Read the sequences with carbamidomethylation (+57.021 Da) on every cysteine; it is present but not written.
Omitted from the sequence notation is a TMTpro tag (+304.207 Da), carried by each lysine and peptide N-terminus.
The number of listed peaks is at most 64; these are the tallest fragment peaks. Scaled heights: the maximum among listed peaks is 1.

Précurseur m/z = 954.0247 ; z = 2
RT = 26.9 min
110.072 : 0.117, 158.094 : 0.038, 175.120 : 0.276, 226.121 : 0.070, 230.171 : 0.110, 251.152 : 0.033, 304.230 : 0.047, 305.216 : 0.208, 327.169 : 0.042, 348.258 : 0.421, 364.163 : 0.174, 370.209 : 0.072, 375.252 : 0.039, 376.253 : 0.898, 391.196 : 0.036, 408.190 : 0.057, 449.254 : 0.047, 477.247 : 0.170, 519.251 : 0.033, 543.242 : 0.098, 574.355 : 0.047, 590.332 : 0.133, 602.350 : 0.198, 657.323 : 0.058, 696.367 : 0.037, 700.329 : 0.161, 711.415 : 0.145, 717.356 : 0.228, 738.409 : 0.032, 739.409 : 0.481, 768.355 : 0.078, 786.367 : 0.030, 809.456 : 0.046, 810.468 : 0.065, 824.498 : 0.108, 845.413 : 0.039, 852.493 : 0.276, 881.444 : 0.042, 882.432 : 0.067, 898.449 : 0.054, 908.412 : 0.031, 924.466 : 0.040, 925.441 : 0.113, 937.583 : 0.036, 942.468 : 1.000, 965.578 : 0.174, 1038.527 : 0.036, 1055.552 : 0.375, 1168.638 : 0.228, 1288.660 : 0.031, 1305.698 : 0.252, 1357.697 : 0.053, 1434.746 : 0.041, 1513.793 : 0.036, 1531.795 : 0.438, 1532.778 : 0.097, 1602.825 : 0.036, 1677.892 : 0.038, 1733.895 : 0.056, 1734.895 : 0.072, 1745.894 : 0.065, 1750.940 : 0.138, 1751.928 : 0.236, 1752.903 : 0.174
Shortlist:
#1 APEHIIPQPTQTDR (confidence 99%)
Formula: C77[13C]7H136N22[15N]2O26
Mass error: +6.0 ppm
Explained intensity: 80%
Bonds covered: 12 of 13
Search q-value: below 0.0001
Protein match: Microtubule-associated protein 1A (Map1a, Q9QYR6)
Species: Mus musculus
Measured neutral mass: 1906.035 Da
Order not shown by the fragments: P9-T10
Peak assignments: y1 = 175.120, y3 = 391.196, y4 = 519.251, y6 = 717.356, y7 = 845.413, y8 = 942.468, y9 = 1055.552, y10 = 1168.638, y11 = 1305.698, y12 = 1434.746, y13 = 1531.795, b1 = 376.253, b3 = 602.350, b4 = 739.409, b5 = 852.493, b6 = 965.578, b12^2+ = 809.456, y1-NH3 = 158.094, y6-NH3 = 700.329, y8-H2O = 924.466, y8-NH3 = 925.441, y9-NH3 = 1038.527, y11-NH3 = 1288.660, y13-H2O = 1513.793, a1 = 348.258, a3 = 574.355, a4 = 711.415, a5 = 824.498, a6 = 937.583, int PQ = 226.121, int HI = 251.152, int QPT = 327.169, int PEH = 364.163, int PEHI = 477.247, int PTQTD = 543.242, int PEHII = 590.332, Imm-H = 110.072, whole tag = 305.216

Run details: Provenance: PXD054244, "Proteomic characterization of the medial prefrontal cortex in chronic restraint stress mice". The biological material was derived from Mus musculus. The proteins were cleaved with trypsin. The instrument used was Orbitrap Fusion Lumos.